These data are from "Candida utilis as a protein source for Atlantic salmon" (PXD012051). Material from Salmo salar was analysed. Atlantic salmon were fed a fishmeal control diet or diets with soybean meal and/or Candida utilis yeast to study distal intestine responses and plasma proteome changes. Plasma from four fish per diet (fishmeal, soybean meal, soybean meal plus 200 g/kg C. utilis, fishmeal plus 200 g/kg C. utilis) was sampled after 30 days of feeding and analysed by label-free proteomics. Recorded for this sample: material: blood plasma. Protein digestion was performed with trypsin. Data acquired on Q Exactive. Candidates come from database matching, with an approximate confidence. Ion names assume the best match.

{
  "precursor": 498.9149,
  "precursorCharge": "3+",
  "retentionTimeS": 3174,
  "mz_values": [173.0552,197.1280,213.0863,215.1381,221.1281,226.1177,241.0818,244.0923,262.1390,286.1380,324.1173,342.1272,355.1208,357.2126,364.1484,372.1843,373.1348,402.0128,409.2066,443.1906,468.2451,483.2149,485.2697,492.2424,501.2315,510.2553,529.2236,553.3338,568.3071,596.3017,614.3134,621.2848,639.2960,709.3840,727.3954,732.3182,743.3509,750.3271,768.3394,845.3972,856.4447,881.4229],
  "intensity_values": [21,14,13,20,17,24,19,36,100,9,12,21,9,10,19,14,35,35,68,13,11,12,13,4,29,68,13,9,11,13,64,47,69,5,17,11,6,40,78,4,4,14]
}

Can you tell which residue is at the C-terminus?
Residue: lysine (K).

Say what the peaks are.
173.0552 [internal DG], 244.0923 [internal DGA], 262.1390 [y2], 357.2126 [b3], 364.1484 [internal TFD], 372.1843 [internal KDGA], 373.1348 [internal DGAE], 409.2066 [y3], 468.2451 [b5-NH3], 485.2697 [b5], 492.2424 [y4-H2O], 510.2553 [y4], 596.3017 [b6-H2O], 614.3134 [b6], 621.2848 [y5-H2O], 639.2960 [y5], 709.3840 [b7-H2O], 727.3954 [b7], 750.3271 [y6-H2O], 768.3394 [y6], 856.4447 [b8], 881.4229 [y7]

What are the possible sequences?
{"LKDGAELEETFDK": "firm, 99%"}

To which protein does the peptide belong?
C3/C5 convertase (LOC106602980, A0A1S3RH23), residues 447 to 459.

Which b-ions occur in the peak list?
b3, b5, b6, b7 and b8.